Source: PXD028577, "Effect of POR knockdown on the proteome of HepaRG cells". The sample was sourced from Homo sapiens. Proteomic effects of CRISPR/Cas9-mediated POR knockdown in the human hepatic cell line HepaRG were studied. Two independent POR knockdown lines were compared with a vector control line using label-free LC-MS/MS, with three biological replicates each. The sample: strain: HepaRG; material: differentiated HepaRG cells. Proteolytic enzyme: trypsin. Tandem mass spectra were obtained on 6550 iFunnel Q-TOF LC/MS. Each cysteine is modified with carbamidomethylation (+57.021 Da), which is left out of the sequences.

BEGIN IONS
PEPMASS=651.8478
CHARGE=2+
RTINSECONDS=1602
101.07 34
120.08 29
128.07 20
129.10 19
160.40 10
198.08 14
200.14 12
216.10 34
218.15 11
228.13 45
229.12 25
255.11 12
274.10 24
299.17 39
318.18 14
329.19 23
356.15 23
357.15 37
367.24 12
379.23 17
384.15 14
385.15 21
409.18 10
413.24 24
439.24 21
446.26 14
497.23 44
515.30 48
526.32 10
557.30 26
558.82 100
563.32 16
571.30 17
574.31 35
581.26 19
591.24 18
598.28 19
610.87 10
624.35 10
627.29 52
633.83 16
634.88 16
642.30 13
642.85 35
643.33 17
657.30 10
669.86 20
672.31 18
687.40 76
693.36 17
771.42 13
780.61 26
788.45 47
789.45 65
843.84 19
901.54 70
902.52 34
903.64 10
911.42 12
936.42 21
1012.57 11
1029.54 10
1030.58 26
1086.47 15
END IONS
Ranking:
* EGSQLTLQDLAK | 0.99
Formula: C55H95N15O21; Precursor error: -1.3 ppm; Cleavages seen: 8 of 11; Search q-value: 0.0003; Source protein: Glutathione hydrolase 5 proenzyme (GGT5, P36269); Species: Homo sapiens; Residues the ladder does not order: E1-G2, D9-L10, A11-K12
Ion assignments: y2-H2O = 200.14, y2 = 218.15, b3 = 274.10, b4-H2O = 384.15, y4 = 446.26, b5-H2O = 497.23, y9++ = 515.30, y5-NH3 = 557.30, y10++ = 558.82, y5 = 574.31, b6-H2O = 598.28, prec-H2O++ = 642.85, prec-NH3++ = 643.33, y6 = 687.40, y7-NH3 = 771.42, y7 = 788.45, y8 = 901.54, y9-NH3 = 1012.57